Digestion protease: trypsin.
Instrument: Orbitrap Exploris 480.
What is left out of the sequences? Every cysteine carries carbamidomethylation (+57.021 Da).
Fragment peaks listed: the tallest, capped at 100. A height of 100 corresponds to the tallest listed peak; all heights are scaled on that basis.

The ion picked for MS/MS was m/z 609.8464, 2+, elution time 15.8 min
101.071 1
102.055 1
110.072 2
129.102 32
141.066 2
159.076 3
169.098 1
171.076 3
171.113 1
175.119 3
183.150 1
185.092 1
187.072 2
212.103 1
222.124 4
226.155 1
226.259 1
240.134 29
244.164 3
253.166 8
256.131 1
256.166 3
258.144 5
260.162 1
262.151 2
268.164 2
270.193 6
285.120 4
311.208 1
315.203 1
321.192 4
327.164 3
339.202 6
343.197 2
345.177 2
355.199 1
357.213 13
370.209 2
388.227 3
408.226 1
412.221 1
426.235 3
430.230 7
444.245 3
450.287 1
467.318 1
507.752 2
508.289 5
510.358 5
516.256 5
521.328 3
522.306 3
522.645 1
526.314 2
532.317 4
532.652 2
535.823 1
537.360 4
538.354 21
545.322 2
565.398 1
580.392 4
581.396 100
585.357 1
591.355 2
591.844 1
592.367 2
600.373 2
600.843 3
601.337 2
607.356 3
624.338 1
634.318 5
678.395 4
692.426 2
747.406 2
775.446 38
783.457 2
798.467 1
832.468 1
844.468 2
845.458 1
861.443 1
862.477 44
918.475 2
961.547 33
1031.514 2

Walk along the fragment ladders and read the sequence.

The precursor at m/z 609.8464 with charge 2+ has a neutral mass of 1217.678 Da.

y ions read from the C-terminal end; the starting point is water plus a proton (19.018):
y1 175.119: +156.101 = R
y2 262.151: +87.032 = S
y4 508.289: +246.138 = tentatively F + V, order unknown
y5 607.356: +99.067 = V
y6 678.395: +71.039 = A
y7 775.446: +97.051 = P
y8 862.477: +87.031 = S
y9 961.547: +99.070 = V
From the last y ion to the whole peptide (MH+): 257.14 = tentatively E + K, or R + T, order unknown

b series, read from the N-terminus, starting from a proton (1.007):
b2 258.144: +257.137 = tentatively E + K, or R + T, order unknown
b3 357.213: +99.069 = V
b4 444.245: +87.032 = S

Sequence with mass gaps: [gap 257.137]VSPAV[gap 246.138]SR.

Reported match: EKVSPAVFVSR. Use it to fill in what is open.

Gap 257.137 -> EK (257.138)
Gap 246.138 -> FV (246.137)
Calculated mass 1217.677 Da; observed 1217.678 Da.

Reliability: confident
Annotation:
102.06  a1
169.10  int(PA)
171.11  int(AV)
175.12  y1
185.09  int(SP)
240.13  b2-H2O
256.13  int(SPA)
258.14  b2
262.15  y2
268.16  int(PAV)
315.20  int(KVS)
339.20  b3-H2O
355.20  int(VSPA)
357.21  b3
388.23  y7++
426.24  b4-H2O
444.25  b4
508.29  y4
545.32  y10++
600.84  precursor-H2O++
601.34  precursor-NH3++
607.36  y5
678.40  y6
775.45  y7
844.47  y8-H2O
845.46  y8-NH3
862.48  y8
961.55  y9